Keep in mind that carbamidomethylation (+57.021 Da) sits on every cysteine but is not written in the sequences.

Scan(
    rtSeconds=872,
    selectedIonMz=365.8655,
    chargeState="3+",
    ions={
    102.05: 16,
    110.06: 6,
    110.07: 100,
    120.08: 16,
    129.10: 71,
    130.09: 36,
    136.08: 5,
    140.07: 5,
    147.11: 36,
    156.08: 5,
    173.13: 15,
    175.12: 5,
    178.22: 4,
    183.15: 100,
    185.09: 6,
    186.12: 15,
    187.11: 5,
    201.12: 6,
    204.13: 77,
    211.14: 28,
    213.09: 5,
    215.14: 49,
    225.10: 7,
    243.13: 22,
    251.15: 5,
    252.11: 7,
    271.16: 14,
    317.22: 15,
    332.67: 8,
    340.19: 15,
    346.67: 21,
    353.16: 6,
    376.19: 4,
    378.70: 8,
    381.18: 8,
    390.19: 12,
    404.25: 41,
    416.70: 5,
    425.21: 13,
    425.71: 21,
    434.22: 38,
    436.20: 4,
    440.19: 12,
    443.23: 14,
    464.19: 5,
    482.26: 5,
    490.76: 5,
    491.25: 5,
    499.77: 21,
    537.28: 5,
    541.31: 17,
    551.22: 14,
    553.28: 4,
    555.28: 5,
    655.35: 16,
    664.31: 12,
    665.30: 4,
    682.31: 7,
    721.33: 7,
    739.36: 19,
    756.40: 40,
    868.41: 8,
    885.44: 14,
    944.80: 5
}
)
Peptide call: PLETNHSLGK
How sure: high
Precursor error: +2.4 ppm
Matched intensity: 82%
Backbone bonds with an ion: 9 of 9
Cleavage: one end was not made by the enzyme
Stretches of unproven order: none
Fragment annotation: 102.05 [imm E], 110.07 [imm H], 129.10 [y1-H2O], 130.09 [y1-NH3], 147.11 [y1], 173.13 [internal SL-CO], 183.15 [a2], 186.12 [y2-H2O], 187.11 [y2-NH3], 201.12 [internal SL], 204.13 [y2], 211.14 [b2], 215.14 [internal LE-CO], 225.10 [internal HS], 243.13 [internal LE], 252.11 [internal NH], 271.16 [y5²⁺], 317.22 [y3], 340.19 [b3], 346.67 [b6²⁺], 353.16 [internal TNH], 378.70 [y7²⁺], 381.18 [b7-H2O²⁺], 390.19 [b7²⁺], 404.25 [y4], 434.22 [y8-H2O²⁺], 440.19 [internal TNHS], 443.23 [y8²⁺], 490.76 [y9-H2O²⁺], 491.25 [y9-NH3²⁺], 499.77 [y9²⁺], 541.31 [y5], 555.28 [b5], 655.35 [y6], 756.40 [y7], 868.41 [y8-NH3], 885.44 [y8]

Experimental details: Sample conditions: run type: standard; material: synthetic tryptic peptide pool. Note that the data were acquired on Orbitrap Fusion ETD with HCD fragmentation. The sample consists of synthetic peptides.